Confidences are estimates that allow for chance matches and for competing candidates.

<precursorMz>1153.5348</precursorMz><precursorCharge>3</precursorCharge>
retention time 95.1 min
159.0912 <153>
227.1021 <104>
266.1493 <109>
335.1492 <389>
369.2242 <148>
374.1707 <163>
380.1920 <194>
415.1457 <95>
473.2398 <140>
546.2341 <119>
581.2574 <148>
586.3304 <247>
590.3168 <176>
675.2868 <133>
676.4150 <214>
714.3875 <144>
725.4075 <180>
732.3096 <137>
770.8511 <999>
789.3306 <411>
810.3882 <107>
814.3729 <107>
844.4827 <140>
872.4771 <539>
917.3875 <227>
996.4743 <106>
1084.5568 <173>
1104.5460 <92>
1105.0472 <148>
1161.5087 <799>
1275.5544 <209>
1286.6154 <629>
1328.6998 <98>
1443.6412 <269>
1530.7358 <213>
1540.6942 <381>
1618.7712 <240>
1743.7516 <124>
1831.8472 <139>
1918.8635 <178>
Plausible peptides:
* RAPWTLFPDSDPFWDSPPANPFQGGPQDC[+57.0215]R - fairly confident, 90%
Calculated monoisotopic mass: 3457.5575 Da; Precursor mass error: +7.3 ppm; Backbone bonds with an ion: 15 of 29; Species: Homo sapiens; Neutral mass: 3457.583 Da; Stretches of unproven order: R1-L6, P8-D9, S10-D11, P12-F13, W14-D15, P18-A19, P21-F22, P26-D28, C29-R30
Interpreted peaks: imm. W (159.0912), int(PPA) (266.1493), y2 (335.1492), int(PPAN) (380.1920), int(PDSD) (415.1457), int(LFPD) (473.2398), int(DPFW) (546.2341), y10++ (581.2574), y5 (675.2868), b6 (725.4075), y6 (732.3096), y14++ (770.8511), y7 (789.3306), y15++ (814.3729), a7 (844.4827), b7 (872.4771), y8 (917.3875), b9 (1084.5568), y10 (1161.5087), y11 (1275.5544), b11 (1286.6154), y13 (1443.6412), b13 (1530.7358), y14 (1540.6942), b15 (1831.8472), b16 (1918.8635)

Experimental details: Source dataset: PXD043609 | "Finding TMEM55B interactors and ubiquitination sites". organism=Homo sapiens. The sample: strain: U2OS; material: cells; genotype: overexpression of TMEM55B-GFP; extract: GFP immunoprecipitation, gel bands. Cleaved with trypsin. The spectra come from Orbitrap Fusion Lumos, and fragmentation was by HCD.